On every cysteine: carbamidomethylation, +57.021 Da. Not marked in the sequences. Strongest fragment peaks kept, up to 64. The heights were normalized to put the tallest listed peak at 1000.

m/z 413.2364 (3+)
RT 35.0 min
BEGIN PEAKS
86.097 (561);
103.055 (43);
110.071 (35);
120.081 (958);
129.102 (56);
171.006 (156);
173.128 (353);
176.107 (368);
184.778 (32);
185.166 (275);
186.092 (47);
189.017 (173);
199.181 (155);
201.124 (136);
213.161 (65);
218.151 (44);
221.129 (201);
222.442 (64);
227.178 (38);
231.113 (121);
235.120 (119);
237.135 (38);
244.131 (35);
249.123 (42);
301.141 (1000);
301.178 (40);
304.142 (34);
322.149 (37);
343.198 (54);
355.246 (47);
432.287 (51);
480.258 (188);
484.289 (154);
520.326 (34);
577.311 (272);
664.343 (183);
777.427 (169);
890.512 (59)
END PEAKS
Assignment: FTVLISPHVN(-nh3)K
Conf.: likely, 75%
Other possibilities: -
Observed mass: 1236.687 Da
Fragment matches:
BEGIN PEAKS
86.097 (561) [imm L/I];
103.055 (43) [?];
110.071 (35) [imm H];
120.081 (958) [imm F];
129.102 (56) [y1-H2O];
171.006 (156) [?];
173.128 (353) [internal-TV-CO];
176.107 (368) [?];
184.778 (32) [?];
185.166 (275) [internal-VL-CO];
186.092 (47) [?];
189.017 (173) [?];
199.181 (155) [internal-LI-CO];
201.124 (136) [internal-TV];
213.161 (65) [internal-VL];
218.151 (44) [?];
221.129 (201) [a2];
222.442 (64) [?];
227.178 (38) [internal-LI];
231.113 (121) [b2-H2O];
235.120 (119) [internal-PH];
237.135 (38) [internal-HV];
244.131 (35) [y2];
249.123 (42) [b2];
301.141 (1000) [?];
301.178 (40) [?];
304.142 (34) [internal-SPH-H2O];
322.149 (37) [internal-SPH];
343.198 (54) [y3];
355.246 (47) [?];
432.287 (51) [?];
480.258 (188) [y4];
484.289 (154) [?];
520.326 (34) [?];
577.311 (272) [y5];
664.343 (183) [y6];
777.427 (169) [y7];
890.512 (59) [y8]
END PEAKS

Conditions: The protease used was trypsin. MS/MS fragmentation: HCD.